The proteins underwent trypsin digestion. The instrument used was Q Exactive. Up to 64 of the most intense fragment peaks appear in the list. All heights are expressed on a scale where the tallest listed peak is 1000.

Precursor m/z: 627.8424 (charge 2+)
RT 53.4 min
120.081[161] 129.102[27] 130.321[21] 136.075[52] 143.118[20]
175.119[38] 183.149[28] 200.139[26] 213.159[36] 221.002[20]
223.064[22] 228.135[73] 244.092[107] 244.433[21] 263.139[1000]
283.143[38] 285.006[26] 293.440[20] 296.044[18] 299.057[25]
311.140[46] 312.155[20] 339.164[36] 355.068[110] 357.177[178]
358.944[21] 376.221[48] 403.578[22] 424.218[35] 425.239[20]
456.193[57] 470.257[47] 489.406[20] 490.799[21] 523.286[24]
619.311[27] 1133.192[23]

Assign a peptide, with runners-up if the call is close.
INEIVYFLPF
Match confidence: 99%

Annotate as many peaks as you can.
| m/z | ion |
|---|---|
| 263.139 | y(2) |
| 357.177 | b(3) |
| 120.081 | imm F |
| 244.092 | int NE |
| 228.135 | b(2) |
| 136.075 | imm Y |
| 376.221 | y(3) |
| 470.257 | b(4) |
| 311.140 | int YF |
| 283.143 | int YF-CO |
| 213.159 | int IV |
| 339.164 | b(3)-H2O |
| 200.139 | a(2) |
| 523.286 | y(4) |

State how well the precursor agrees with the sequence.
The calculated m/z comes out at 627.8421, for an error of +0.5 ppm.

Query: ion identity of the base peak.
m/z 263.139 is due to y(2), that is, the last 2 residues (PF), charge 1+.

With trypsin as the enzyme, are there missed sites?
None.

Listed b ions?
b2, b3 and b4.